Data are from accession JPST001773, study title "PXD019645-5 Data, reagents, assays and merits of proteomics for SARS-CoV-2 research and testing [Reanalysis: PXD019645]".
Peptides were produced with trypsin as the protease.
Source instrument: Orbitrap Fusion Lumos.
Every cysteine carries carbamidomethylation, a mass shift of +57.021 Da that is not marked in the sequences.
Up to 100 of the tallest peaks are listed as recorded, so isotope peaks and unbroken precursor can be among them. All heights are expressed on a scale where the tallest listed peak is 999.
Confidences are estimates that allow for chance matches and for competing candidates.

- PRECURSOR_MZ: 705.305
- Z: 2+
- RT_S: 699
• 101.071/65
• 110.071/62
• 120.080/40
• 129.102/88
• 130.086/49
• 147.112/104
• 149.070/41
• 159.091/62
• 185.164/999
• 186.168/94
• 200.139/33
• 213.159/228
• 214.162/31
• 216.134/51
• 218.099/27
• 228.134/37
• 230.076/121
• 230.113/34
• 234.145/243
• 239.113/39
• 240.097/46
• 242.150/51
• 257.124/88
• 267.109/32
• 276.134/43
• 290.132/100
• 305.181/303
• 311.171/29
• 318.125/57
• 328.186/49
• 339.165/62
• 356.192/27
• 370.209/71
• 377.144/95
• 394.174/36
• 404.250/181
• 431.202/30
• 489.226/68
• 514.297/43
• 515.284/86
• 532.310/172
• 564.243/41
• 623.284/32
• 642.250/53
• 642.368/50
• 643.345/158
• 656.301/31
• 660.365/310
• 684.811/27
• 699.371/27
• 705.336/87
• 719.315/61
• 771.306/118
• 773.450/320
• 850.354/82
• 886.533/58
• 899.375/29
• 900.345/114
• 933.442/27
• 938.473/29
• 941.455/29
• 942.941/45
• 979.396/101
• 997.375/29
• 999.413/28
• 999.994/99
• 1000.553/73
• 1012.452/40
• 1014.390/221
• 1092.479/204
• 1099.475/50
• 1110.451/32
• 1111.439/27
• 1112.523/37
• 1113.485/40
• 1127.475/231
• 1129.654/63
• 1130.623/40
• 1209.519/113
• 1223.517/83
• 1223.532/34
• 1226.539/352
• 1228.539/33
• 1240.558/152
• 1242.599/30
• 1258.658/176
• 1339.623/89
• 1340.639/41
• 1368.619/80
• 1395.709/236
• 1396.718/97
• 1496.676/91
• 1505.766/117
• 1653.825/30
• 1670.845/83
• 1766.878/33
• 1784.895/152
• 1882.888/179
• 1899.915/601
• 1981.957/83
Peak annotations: 489.226 y4, 719.315 y6, 850.354 y7, 979.396 y8, 1092.479 y9, 1223.517 y10, 318.125 b2, 290.132 a2, 159.091 imm W
Best candidate: WMLEMTEGPCR, 90%
Chemical formula: C59H92N16O18S3 | Calculated mass: 1408.5938 Da | Intensity explained: 8% | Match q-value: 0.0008 | Observed mass: 1408.595 Da | Order taken from the database: T6-E7, G8-R11